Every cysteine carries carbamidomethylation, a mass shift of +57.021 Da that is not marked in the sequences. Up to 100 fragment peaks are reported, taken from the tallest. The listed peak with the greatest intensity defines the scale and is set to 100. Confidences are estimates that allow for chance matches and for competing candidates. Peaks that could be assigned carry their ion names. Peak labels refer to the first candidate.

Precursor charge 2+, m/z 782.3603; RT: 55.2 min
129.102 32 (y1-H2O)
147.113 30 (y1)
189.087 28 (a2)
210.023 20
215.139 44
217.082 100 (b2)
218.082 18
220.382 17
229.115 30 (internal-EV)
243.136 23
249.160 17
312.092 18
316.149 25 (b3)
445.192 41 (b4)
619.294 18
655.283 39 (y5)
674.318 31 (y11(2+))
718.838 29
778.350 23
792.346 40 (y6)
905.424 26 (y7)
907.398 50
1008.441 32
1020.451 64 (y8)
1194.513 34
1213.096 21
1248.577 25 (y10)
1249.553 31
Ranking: {"SEVEVDIHYCQGK": "99%"}
Modifications: only the fixed ones
Formula: C66H102N18O24S
Neutral mass: 1562.706 Da
Stretches of unproven order: S1-E2, Y9-G12

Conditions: The material is from Homo sapiens. Sample details: material: wound fluid; clinical group: fingertip amputation wound; treatment: silicone finger cap. Protein cleavage by trypsin. Spectra from Q Exactive HF.